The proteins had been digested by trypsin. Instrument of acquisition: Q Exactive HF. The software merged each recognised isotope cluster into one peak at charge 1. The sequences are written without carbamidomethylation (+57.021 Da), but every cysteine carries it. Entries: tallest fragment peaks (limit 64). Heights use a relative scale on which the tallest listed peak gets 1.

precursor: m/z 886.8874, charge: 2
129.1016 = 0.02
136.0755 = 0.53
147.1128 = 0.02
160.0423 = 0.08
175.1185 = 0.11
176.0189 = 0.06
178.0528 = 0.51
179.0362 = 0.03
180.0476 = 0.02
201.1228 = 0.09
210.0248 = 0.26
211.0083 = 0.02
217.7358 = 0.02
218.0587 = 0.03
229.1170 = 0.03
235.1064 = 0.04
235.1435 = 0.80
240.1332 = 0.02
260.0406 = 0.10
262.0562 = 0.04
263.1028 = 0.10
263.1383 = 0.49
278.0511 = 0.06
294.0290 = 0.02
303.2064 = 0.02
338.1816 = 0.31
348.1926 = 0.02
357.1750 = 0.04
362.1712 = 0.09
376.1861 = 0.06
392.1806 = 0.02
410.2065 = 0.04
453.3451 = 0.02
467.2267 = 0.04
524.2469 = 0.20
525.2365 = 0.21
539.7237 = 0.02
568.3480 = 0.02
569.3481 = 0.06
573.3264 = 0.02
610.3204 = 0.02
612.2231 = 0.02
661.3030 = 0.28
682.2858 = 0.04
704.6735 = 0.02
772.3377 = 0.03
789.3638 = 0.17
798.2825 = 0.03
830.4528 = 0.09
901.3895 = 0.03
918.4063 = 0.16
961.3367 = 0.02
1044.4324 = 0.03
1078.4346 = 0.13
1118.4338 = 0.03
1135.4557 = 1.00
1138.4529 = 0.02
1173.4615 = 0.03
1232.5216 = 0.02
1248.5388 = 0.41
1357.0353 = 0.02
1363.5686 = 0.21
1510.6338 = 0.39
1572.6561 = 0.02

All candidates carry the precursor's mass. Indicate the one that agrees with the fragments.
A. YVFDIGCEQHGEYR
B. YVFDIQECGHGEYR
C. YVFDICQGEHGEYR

It's A: YVFDIGCEQHGEYR. Matches (b and y ions) = 17 for A, 13 for B and 13 for C.

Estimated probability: 99%
Ions assigned:
Imm-Y: 136.0755
y(1): 175.1185
int(DI-CO): 201.1228
int(GC): 218.0587
int(DI): 229.1170
int(FD-CO): 235.1064
a(2): 235.1435
int(FD): 263.1028
b(2): 263.1383
y(2): 338.1816
int(VFD): 362.1712
int(FDI): 376.1861
b(3): 410.2065
y(3): 467.2267
y(4): 524.2469
b(4): 525.2365
y(8) 2+: 539.7237
y(5): 661.3030
y(11) 2+: 682.2858
y(6)-NH3: 772.3377
y(6): 789.3638
y(7): 918.4063
y(8): 1078.4346
y(9)-NH3: 1118.4338
y(9): 1135.4557
y(10): 1248.5388
y(11): 1363.5686
y(12): 1510.6338